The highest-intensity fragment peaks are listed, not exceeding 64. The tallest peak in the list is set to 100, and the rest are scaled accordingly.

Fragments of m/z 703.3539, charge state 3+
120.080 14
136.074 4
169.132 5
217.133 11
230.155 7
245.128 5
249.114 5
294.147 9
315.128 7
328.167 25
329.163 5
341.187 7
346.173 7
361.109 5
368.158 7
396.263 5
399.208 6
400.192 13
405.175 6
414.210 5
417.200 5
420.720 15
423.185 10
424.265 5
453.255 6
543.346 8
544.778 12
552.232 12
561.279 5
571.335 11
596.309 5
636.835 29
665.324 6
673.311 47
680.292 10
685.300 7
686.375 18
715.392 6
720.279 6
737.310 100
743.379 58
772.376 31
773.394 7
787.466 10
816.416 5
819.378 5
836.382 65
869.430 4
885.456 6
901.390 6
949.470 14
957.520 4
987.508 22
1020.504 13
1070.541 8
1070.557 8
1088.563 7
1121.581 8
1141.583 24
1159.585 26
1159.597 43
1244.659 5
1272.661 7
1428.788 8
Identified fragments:
- 294.15: y2
- 423.19: y3
- 552.23: y4
- 680.29: y5
- 737.31: y6
- 836.38: y7
- 949.47: y8
- 1020.50: y9
- 561.28: y10++
- 400.19: b4
- 596.31: b6
- 743.38: b7
- 420.72: b8++
- 987.51: b9
- 1088.56: b10
- 544.78: b10++
- 1159.59: b11
- 1272.66: b12
- 636.84: b12++
- 686.38: b13++
- 1428.79: b14
- 405.18: y3-H2O
- 673.31: y6-CH4SO
- 720.28: y6-NH3
- 772.38: y7-CH4SO
- 1070.54: b10-H2O
- 1141.58: b11-H2O
- 715.39: a7
- 217.13: internal-FP-CO
- 245.13: internal-FP
- 315.13: internal-GQE
- 328.17: internal-PFT-H2O
- 346.17: internal-PFT
- 424.27: internal-ARPV
- 120.08: F immonium
Hits:
1) GDARPVFPFTAIVGQEEM[+15.9949]K	99%
Monoisotopic mass: 2107.0408 Da | Mass error: -0.5 ppm | Explained intensity: 75% | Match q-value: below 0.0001 | Measured neutral mass: 2107.040 Da | Residues whose order the peaks leave open: G1-R4, P5-V6, M18-K19

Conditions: Conditions of this sample: organism: Physcomitrella patens. Protein cleavage by trypsin. MS/MS acquired on TripleTOF 5600.